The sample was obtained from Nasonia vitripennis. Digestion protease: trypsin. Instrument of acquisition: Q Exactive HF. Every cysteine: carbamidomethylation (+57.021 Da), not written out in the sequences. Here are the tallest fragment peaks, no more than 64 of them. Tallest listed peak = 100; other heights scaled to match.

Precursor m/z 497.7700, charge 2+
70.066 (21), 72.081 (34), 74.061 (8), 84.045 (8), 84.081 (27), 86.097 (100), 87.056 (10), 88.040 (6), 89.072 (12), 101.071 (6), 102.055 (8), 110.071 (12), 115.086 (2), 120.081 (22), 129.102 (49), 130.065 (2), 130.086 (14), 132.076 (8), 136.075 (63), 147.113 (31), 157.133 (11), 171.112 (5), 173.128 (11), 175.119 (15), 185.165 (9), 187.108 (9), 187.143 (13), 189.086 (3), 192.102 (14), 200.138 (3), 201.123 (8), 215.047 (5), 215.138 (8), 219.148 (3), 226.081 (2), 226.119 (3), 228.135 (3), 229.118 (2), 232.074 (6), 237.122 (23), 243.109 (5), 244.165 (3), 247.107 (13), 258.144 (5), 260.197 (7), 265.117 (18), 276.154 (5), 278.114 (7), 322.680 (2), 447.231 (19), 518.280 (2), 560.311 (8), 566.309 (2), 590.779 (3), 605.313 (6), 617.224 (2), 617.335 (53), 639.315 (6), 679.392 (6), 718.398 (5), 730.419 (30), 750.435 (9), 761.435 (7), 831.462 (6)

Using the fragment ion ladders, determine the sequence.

The precursor ion (m/z 497.7700, charge 2+) has a neutral mass of 993.525 Da.

The y ions, taken from the C-terminus, build up from water plus a proton (19.018):
y1 175.119: +156.101 = R
y? 447.231: +272.112 = a gap that this step does not resolve
y? 560.311: +113.080 = L/I
y? 617.335: +57.024 = G
y? 730.419: +113.084 = L/I
y? 831.462: +101.043 = T
From the end of the y ladder to the whole peptide (MH+): 163.07 = Y

That gives YTLGL[272.112 Da]R; these steps do not settle the rest. Read L as L or I.

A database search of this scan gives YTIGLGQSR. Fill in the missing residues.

272.112 = GQS (calculated 272.112)
Whole peptide: calculated 993.524 Da, measured 993.525.

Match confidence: confident
Annotated peaks:
86.097,imm L/I
136.075,imm Y
617.335,y6
730.419,y7
237.122,a2
447.231,y4
265.117,b2
175.119,y1
247.107,b2-H2O
187.143,int(TI-CO)
215.138,int(TI)
84.045,imm Q-NH3
560.311,y5
74.061,imm T
831.462,y8
101.071,imm Q
171.112,int(IG)
228.135,int(GLG)